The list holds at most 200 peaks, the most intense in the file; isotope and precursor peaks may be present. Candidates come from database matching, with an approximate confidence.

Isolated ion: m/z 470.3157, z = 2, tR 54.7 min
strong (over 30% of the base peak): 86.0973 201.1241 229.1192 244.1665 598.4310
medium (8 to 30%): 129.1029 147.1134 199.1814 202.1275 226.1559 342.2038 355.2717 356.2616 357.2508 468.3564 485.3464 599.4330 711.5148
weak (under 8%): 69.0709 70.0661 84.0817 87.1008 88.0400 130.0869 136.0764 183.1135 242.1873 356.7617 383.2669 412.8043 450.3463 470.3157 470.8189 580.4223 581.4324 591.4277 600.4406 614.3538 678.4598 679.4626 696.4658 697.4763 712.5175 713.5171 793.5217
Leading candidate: IDIKIIPK 0.75
Marked peaks: 147.1134 y1 +K, 244.1665 y2 +P, 357.2508 y3 +I, 598.4310 y5 +KI, 711.5148 y6 +I, 356.2616 y6^2+, 229.1192 b2 +ID, 342.2038 b3 +I, 696.4658 b6 +KII, 793.5217 b7 +P, 129.1029 y1-H2O, 130.0869 y1-NH3, 226.1559 y2-H2O, 678.4598 b6-H2O, 201.1241 a2, 470.3157 prec^2+, 242.1873 int(IK), 355.2717 int(IKI), 468.3564 int(IKII), 70.0661 imm(P), 84.0817 imm(K-NH3), 86.0973 imm(L/I), 88.0400 imm(D), 87.1008 imm(L/I) 13C, 202.1275 a2 13C, 356.7617 y6^2+ 13C, 470.8189 prec^2+ 13C, 599.4330 y5 13C, 600.4406 y5 13C2, 679.4626 b6-H2O 13C, 712.5175 y6 13C, 713.5171 y6 13C2

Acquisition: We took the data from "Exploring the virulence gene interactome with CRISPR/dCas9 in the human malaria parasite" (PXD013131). The sample is from Plasmodium falciparum 3D7. Formaldehyde cross-linked ring-stage parasites, nuclear chromatin sonicated, anti-HA immunoprecipitation of dCas9-3HA, on-bead trypsin/LysC digestion, C18 StageTip desalting; nanoLC-MS/MS data-dependent label-free on Q Exactive HF-X. Experimental condition: strain: 3D7. Protease: trypsin. Which instrument and fragmentation? Q Exactive HF-X and HCD.